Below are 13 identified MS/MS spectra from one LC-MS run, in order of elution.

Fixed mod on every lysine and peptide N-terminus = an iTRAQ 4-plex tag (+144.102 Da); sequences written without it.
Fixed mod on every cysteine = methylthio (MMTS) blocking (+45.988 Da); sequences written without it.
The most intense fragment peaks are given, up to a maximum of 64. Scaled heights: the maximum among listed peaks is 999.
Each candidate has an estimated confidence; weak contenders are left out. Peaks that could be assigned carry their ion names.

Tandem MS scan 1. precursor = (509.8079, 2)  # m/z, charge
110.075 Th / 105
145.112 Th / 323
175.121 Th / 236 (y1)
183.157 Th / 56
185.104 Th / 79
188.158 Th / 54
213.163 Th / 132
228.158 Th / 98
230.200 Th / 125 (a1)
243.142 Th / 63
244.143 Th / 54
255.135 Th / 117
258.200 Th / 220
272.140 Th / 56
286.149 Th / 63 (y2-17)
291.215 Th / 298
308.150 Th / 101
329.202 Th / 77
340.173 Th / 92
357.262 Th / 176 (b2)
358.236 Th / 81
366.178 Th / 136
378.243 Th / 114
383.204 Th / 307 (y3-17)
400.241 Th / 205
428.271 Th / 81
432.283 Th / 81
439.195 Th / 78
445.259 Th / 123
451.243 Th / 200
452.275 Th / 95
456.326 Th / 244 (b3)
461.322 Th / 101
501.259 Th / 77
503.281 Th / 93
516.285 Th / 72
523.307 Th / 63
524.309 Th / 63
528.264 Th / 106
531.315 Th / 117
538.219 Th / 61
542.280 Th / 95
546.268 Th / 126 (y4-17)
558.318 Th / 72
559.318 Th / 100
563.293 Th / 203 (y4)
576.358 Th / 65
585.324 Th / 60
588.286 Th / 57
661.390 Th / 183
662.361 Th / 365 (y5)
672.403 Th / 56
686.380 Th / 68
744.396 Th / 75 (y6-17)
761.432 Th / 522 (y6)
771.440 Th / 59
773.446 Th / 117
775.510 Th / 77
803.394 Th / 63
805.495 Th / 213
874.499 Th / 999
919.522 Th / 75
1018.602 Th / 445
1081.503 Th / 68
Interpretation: LVVYPQR - good

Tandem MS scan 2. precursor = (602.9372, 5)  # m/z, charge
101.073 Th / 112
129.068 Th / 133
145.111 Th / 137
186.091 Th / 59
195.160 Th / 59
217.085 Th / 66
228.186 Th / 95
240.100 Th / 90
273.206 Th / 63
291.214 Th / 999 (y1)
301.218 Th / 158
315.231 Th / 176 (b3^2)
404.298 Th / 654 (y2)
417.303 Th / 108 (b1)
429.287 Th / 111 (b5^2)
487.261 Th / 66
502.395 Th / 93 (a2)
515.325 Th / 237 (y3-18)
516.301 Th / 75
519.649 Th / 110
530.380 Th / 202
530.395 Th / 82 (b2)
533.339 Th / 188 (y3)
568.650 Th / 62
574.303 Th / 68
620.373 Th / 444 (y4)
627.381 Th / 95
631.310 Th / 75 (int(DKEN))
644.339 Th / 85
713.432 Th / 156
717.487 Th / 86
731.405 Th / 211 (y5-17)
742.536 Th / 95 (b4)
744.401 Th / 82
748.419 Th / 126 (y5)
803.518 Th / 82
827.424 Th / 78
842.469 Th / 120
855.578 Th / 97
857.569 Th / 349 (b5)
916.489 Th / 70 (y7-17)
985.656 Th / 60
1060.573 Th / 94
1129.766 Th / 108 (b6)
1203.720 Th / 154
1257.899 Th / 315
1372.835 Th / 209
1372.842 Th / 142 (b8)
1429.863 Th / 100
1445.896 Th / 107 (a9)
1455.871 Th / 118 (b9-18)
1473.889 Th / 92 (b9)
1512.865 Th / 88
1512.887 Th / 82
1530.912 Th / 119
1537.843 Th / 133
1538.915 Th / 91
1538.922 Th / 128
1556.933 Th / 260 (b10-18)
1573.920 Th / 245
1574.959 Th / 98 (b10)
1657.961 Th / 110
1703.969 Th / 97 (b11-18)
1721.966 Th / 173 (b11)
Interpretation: KIVIDKENTTM(+15.99)IDGAGQQSEIK - firm

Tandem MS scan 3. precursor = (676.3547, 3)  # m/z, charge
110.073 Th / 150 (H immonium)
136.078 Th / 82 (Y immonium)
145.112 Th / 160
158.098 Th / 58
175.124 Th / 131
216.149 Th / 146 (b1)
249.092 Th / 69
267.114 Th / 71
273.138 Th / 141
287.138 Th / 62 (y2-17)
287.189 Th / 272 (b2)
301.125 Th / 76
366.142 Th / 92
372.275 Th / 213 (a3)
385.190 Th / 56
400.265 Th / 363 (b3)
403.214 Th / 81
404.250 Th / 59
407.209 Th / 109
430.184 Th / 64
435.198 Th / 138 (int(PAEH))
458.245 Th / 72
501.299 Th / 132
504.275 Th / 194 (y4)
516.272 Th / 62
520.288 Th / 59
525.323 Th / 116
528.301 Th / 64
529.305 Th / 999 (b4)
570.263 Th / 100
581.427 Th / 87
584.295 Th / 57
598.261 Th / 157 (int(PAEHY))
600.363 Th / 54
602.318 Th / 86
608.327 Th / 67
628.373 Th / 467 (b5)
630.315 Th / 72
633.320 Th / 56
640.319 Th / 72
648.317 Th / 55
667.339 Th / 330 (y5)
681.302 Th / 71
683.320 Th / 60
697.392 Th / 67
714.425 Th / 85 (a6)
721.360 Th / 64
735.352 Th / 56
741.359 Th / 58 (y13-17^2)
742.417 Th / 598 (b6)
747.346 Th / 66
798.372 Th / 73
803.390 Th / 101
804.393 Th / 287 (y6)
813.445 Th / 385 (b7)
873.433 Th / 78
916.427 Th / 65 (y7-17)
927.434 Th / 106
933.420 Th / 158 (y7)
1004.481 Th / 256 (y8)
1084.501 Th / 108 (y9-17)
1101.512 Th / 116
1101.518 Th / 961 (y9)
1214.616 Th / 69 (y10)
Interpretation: AALEVNALPAEHYTVER - firm

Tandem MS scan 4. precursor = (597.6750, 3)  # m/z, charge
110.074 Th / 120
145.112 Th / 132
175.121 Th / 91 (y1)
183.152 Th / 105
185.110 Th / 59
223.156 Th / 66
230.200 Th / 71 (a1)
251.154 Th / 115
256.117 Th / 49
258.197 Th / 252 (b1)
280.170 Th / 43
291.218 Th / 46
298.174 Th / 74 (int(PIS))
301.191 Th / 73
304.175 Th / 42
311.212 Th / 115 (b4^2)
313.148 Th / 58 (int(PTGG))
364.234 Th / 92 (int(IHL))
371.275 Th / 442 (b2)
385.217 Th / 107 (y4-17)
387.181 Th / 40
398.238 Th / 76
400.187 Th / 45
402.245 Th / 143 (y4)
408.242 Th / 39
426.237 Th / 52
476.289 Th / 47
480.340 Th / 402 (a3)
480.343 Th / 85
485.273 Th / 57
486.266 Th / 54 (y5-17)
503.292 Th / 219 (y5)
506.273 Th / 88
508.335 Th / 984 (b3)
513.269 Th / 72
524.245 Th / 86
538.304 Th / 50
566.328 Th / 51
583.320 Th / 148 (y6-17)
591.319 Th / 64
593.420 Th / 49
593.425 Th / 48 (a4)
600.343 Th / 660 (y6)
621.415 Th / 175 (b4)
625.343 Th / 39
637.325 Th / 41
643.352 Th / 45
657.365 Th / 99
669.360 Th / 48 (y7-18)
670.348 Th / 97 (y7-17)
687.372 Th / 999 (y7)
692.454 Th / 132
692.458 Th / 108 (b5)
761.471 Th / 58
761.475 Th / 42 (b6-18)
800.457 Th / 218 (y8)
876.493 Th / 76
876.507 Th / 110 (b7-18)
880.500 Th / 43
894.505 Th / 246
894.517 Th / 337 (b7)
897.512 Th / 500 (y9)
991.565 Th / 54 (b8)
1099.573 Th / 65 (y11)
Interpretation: IIHLASDPISPTGGLR - firm

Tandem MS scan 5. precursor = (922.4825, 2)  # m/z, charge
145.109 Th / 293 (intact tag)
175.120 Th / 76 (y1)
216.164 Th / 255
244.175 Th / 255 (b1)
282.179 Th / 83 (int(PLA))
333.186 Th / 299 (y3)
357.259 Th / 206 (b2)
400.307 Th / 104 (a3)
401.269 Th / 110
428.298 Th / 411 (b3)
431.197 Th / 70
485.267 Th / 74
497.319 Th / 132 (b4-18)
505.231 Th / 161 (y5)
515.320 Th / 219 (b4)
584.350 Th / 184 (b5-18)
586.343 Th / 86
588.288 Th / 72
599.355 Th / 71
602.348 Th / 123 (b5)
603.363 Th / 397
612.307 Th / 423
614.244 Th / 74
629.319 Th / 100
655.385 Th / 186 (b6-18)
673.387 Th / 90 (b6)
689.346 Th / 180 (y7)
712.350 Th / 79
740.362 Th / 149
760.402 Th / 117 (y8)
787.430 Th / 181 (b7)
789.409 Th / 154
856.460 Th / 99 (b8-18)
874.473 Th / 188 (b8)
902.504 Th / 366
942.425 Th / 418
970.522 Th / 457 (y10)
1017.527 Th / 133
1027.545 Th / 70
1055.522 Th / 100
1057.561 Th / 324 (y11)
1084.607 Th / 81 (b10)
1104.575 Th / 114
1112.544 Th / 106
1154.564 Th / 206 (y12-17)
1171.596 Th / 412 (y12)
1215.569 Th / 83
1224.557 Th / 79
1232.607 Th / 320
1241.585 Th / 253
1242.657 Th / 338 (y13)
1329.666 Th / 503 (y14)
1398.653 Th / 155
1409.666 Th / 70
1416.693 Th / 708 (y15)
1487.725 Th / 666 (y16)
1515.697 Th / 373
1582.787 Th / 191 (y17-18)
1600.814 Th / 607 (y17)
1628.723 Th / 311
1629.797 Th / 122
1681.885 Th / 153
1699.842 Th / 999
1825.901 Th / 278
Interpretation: VLASSANSPLAAIGDSAR - good

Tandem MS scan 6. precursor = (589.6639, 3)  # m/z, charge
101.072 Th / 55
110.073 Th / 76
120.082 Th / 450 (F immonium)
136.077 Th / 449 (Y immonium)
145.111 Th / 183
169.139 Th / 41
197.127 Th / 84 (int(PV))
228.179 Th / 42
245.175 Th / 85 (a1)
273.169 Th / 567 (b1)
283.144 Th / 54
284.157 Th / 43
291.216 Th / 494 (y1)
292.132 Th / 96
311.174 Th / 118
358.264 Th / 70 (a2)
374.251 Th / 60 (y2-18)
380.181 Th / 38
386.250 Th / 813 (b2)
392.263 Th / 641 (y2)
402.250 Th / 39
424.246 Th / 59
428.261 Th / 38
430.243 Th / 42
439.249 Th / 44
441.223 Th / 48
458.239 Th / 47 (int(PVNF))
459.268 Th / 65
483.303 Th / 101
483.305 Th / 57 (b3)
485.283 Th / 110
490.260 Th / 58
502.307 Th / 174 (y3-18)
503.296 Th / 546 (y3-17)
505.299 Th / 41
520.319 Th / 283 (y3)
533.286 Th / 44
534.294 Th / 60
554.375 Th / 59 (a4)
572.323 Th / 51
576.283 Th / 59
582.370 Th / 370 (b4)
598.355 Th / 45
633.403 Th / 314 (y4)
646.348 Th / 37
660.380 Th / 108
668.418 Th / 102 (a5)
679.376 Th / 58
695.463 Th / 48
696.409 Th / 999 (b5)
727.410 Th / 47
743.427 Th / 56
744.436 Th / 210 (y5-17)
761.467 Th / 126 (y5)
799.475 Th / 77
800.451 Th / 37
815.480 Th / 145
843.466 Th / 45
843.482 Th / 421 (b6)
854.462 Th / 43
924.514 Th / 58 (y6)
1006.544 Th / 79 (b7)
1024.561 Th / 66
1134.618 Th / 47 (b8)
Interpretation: QLPVNFYQIQTK - firm

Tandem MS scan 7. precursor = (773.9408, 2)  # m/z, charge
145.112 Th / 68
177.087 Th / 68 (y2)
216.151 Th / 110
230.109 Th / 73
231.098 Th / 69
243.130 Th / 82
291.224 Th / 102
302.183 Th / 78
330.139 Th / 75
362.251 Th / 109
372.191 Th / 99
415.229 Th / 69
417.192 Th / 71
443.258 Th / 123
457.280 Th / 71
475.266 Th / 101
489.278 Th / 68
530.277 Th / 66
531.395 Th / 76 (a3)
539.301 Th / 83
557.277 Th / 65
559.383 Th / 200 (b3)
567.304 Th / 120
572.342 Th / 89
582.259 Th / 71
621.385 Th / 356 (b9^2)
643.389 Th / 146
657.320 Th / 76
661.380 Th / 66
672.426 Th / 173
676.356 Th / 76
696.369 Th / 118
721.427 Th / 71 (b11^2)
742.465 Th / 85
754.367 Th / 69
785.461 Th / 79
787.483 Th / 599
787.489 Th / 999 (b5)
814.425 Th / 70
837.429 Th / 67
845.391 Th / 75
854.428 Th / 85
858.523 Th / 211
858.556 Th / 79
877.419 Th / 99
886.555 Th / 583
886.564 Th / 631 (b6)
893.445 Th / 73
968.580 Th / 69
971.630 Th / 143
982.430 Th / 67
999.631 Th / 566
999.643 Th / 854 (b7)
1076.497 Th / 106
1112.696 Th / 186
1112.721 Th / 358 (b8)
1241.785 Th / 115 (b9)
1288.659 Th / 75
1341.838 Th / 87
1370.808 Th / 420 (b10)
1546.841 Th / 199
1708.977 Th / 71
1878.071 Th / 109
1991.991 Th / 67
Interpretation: AAKLDVLLEEAS - firm

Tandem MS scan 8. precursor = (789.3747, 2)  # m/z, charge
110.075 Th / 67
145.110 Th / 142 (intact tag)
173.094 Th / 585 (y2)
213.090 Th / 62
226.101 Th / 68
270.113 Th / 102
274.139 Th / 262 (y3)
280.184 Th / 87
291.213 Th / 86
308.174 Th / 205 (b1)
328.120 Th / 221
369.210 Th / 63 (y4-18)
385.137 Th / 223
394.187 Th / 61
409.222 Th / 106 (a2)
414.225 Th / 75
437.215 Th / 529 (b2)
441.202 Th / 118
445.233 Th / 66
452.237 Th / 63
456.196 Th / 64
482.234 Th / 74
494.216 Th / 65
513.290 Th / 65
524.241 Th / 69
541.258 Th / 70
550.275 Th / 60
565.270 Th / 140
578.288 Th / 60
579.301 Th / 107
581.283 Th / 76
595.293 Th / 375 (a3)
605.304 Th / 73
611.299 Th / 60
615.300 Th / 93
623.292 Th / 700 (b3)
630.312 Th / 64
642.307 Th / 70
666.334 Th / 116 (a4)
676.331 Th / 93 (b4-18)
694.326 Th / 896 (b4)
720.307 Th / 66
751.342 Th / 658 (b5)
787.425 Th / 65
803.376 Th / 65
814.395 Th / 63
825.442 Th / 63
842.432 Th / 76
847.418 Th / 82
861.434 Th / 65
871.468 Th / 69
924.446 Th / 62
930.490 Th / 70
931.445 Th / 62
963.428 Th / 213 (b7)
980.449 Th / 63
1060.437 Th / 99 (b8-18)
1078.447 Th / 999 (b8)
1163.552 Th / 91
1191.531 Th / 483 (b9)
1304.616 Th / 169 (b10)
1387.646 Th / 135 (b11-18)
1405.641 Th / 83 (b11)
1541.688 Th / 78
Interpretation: YEWAGPDDLLTPG - firm

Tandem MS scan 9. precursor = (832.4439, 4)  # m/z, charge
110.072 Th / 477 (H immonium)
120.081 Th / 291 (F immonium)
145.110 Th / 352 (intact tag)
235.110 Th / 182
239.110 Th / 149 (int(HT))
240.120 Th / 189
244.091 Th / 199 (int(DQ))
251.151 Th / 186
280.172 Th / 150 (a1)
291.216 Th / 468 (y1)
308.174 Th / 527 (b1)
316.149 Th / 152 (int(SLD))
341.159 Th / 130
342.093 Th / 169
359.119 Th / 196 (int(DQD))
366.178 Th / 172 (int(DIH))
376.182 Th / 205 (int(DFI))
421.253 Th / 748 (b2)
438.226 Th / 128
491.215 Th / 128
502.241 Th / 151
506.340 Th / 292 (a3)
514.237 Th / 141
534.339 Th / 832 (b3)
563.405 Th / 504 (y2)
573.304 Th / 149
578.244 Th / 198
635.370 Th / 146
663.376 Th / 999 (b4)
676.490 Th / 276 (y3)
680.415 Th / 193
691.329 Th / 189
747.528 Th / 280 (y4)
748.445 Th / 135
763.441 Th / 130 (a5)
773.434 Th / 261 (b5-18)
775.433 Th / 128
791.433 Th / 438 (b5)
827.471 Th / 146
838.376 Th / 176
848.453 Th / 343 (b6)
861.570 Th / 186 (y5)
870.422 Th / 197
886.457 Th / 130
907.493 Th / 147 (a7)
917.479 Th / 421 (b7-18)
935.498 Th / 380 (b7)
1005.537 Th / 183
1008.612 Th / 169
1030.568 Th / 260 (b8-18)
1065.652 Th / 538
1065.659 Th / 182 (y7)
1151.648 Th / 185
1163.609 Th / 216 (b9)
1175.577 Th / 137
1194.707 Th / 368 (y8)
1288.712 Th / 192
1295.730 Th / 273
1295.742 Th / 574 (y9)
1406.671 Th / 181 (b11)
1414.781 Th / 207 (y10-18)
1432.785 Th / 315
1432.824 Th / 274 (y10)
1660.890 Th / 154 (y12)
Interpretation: YLLEQGSLDQDFIDIHTEGFNALKK - firm

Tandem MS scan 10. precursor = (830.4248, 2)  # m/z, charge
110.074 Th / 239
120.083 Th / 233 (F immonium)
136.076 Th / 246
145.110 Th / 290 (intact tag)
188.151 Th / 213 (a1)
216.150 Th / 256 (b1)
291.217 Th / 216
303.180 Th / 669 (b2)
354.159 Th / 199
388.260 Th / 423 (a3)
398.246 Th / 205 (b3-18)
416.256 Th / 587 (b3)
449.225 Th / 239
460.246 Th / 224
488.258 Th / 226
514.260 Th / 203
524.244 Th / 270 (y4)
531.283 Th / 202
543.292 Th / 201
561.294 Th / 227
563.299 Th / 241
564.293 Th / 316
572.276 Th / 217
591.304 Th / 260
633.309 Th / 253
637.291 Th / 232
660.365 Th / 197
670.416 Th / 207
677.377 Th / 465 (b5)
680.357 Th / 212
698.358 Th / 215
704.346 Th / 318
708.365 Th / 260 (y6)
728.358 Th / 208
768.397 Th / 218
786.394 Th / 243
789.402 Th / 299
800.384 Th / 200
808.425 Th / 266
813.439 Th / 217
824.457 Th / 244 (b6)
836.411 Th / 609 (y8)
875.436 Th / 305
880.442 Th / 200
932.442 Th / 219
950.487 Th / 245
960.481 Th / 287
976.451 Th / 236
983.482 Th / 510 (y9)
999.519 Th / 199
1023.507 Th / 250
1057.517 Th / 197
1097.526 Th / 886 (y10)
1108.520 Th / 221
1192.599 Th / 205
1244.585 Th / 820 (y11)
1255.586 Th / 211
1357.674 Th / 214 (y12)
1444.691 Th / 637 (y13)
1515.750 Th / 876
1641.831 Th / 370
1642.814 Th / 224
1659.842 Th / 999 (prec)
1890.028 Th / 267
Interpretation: ASIFNFGAAISRDF - firm

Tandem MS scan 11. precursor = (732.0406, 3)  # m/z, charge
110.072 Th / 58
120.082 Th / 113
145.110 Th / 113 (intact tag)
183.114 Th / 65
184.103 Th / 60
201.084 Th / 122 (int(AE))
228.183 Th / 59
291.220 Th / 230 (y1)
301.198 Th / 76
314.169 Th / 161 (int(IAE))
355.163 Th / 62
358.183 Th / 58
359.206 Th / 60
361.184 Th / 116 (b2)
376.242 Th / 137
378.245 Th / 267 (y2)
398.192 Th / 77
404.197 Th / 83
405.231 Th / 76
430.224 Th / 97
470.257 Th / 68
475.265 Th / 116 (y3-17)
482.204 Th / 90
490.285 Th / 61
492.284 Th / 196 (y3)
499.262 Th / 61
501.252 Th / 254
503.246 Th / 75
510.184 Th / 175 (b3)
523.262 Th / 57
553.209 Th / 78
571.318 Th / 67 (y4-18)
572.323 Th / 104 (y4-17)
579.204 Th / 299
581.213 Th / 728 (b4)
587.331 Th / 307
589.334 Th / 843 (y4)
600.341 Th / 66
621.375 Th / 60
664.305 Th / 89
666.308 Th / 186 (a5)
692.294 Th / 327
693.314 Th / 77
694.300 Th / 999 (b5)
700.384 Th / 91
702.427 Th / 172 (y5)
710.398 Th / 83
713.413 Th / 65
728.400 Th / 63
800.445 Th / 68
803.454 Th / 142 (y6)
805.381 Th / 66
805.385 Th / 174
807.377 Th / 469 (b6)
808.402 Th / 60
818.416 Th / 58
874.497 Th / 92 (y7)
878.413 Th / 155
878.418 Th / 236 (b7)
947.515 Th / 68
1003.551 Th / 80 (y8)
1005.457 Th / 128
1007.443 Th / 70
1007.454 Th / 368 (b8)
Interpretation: SECAIIAELAEATLPNSK - firm

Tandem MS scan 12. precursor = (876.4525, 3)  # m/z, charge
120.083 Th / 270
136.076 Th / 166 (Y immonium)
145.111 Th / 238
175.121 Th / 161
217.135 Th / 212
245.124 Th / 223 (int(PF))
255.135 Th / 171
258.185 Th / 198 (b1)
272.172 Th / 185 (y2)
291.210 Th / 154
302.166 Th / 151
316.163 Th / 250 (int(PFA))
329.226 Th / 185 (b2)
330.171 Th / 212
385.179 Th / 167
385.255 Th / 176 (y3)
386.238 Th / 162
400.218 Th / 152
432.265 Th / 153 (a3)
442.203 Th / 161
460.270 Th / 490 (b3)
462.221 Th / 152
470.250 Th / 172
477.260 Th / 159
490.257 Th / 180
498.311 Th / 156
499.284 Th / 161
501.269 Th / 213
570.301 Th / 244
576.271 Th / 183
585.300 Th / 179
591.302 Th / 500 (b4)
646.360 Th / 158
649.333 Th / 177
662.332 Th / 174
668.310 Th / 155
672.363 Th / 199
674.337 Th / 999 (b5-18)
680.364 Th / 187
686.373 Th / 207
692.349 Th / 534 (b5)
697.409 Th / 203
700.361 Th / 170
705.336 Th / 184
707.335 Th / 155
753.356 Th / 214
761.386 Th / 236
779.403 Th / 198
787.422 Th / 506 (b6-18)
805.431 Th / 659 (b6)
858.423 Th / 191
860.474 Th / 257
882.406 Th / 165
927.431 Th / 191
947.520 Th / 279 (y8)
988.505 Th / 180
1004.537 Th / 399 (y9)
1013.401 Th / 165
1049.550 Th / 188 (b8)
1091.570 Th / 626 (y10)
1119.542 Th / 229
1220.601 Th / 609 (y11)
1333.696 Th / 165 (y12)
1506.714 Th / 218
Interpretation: LAMMTLPFASSLESGSYQAILPR - firm

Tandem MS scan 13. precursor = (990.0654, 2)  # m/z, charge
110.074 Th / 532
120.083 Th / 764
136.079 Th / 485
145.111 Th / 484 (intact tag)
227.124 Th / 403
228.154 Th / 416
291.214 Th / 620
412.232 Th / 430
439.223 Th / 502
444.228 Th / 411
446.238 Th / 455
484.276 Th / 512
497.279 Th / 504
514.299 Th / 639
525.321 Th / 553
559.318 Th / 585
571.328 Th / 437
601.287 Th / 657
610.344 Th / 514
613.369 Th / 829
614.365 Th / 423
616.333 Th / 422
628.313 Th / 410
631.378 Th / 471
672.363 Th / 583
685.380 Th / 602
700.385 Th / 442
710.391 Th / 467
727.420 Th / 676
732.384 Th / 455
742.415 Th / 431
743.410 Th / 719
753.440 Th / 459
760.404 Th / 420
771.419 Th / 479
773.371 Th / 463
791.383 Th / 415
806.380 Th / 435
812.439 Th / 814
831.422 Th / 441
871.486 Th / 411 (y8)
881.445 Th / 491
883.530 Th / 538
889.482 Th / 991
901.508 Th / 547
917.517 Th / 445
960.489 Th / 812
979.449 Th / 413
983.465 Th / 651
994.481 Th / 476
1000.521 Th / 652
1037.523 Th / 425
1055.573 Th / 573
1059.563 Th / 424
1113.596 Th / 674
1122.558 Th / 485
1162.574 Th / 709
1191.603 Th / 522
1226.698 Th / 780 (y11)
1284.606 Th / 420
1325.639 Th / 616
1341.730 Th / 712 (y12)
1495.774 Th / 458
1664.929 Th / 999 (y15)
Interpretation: GLPLLDLIEEGNLGLIR - good

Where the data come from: Derived from Acidithiobacillus ferrooxidans ATCC 53993. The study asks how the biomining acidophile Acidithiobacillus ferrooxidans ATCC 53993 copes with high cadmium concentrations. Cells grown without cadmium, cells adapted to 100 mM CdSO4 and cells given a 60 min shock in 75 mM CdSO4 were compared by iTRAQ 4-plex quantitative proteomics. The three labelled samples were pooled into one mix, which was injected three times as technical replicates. Experimental condition: strain: ATCC 53993; material: cells; itraq mix: control (114), adapted to 100 mM CdSO4 (115), 60 min shock in 75 mM CdSO4 (116). Digestion of the proteins employed trypsin. Instrument of acquisition: TripleTOF 5600.